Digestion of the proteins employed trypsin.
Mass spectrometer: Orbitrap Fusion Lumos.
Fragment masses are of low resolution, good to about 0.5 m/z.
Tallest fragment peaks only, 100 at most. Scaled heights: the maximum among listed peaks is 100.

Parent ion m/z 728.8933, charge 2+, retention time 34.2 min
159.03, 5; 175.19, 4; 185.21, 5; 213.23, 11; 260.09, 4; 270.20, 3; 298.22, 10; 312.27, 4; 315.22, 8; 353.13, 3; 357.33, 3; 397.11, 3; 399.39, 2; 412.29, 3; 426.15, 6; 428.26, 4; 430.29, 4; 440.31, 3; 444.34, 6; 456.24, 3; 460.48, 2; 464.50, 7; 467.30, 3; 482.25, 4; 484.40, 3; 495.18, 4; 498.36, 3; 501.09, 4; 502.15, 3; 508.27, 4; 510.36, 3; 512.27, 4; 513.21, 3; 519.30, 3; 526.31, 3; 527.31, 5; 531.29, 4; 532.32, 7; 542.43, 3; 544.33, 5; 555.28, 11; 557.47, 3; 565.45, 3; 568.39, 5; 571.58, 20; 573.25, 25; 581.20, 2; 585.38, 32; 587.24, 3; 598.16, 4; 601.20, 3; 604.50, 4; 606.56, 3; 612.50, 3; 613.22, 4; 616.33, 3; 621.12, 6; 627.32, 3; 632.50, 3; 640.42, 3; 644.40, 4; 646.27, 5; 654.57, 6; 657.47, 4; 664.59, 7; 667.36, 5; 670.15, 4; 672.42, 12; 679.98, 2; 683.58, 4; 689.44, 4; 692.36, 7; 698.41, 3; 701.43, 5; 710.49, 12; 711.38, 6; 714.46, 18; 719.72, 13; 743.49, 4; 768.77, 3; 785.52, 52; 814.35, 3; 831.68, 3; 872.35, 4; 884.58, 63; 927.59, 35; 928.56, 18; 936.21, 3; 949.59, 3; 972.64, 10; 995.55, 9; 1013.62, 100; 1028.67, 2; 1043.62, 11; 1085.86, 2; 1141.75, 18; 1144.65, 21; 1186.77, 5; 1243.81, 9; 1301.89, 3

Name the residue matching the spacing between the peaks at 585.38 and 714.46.
The distance between the peaks is 129.08, which fits the residue mass of glutamate (E), 129.04.

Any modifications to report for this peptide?
Yes: acetylation on the N-terminus.

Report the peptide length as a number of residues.
12 residues.

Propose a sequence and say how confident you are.
(ac)-SWKEVAEPVLTR (0.99)

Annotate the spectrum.
1013.62,y9
884.58,y8
785.52,y7
585.38,y5
573.25,b4
571.58,y10^2
1141.75,y10
714.46,y6
719.72,p-H2O^2
672.42,b5
555.28,b4-H2O
298.22,b2-H2O
995.55,y9-H2O
444.34,b3
568.39,y5-NH3
743.49,b6
175.19,y1
644.40,a5

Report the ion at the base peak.
Peak m/z 1013.62 -> y9: the last 9 residues (EVAEPVLTR), charge 1+.

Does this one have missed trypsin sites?
Yes, 1: after K3.